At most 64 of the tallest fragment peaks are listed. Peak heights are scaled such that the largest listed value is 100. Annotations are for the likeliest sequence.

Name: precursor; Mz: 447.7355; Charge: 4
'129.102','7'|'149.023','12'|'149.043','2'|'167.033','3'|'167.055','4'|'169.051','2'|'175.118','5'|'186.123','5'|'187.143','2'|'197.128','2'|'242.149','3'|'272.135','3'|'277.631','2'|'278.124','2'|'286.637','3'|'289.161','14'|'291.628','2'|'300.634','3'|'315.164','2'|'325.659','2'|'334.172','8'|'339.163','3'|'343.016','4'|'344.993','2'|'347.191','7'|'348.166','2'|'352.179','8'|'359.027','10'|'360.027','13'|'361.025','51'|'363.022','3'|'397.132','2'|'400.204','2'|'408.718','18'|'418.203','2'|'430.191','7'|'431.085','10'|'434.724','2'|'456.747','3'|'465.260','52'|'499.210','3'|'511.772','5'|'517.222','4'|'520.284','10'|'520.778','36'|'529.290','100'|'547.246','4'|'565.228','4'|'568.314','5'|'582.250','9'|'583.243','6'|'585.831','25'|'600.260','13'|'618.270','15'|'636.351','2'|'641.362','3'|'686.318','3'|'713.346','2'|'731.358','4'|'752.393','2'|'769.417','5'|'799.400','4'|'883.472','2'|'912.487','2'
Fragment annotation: 175.118: y1 +R | 289.161: y2 +N | 418.203: y3 +E | 547.246: y4 +E | 352.179: y5 2+ +R | 408.718: y6 2+ +L | 465.260: y7 2+ +L | 529.290: y8 2+ +Q | 585.831: y9 2+ +L | 636.351: y10 2+ +T | 186.123: b2 +GK | 315.164: b3 +E | 430.191: b4 +D | 517.222: b5 +S | 618.270: b6 +T | 731.358: b7 +L | 272.135: y2-NH3 | 686.318: y5-NH3 | 799.400: y6-NH3 | 400.204: y6-NH3 2+ | 912.487: y7-NH3 | 456.747: y7-NH3 2+ | 520.284: y8-H2O 2+ | 520.778: y8-NH3 2+ | 499.210: b5-H2O | 600.260: b6-H2O | 300.634: b6-H2O 2+ | 713.346: b7-H2O | 242.149: internal LQ
Suggested sequence: GKEDSTLQLLREENR [99%]
Monoisotopic mass: 1786.9173 Da
Precursor error: -2.5 ppm
Explained intensity: 64%
Bond coverage: 13 of 14
From protein: Protein chibby homolog 2 (CBY2, Q8NA61)
Protein positions: 241-255
Observed mass: 1786.913 Da

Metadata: The sample derives from Homo sapiens. The digesting enzyme was trypsin. Spectra were acquired by HCD fragmentation.